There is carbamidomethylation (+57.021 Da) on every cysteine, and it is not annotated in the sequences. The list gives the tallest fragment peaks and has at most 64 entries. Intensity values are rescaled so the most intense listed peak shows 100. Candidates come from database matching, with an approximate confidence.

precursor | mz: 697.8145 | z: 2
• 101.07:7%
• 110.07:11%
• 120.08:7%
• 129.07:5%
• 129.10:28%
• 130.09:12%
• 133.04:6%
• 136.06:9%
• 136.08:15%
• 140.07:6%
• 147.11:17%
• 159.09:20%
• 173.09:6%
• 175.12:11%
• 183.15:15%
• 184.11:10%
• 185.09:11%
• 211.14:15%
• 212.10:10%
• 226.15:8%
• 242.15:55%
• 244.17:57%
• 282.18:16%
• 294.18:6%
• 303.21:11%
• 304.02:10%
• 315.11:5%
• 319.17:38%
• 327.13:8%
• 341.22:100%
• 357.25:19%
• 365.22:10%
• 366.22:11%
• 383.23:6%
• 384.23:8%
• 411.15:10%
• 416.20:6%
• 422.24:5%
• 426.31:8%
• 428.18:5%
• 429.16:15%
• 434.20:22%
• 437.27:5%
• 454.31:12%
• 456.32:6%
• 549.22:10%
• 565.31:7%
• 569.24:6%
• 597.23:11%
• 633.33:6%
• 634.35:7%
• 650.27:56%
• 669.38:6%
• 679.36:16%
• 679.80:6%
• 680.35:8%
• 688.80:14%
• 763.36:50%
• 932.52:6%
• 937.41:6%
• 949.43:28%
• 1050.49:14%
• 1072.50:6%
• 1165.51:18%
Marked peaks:
650.27: y6
763.36: y7
319.17: y3
949.43: y8
434.20: y4
159.09: W immonium
1165.51: y10
429.16: b4-17
688.80: precursor-18^2
1050.49: y9
175.12: y1
212.10: b2-18
549.22: y5
327.13: b3-18
101.07: a1
428.18: b4-18
Call: QTDTWITDDGSR (confidence 0.99)
PTMs: none
Calculated monoisotopic mass: 1393.6110 Da
Precursor mass error: +2.5 ppm
Bond coverage: 9 of 11
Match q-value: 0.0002
Measured neutral mass: 1393.614 Da

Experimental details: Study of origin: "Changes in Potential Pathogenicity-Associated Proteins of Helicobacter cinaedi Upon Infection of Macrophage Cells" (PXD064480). Sample from Helicobacter cinaedi CCUG 18818 = ATCC BAA-847. Conditions of this sample: strain: ATCC BAA-847. Protein cleavage by trypsin. Measured on Q Exactive HF.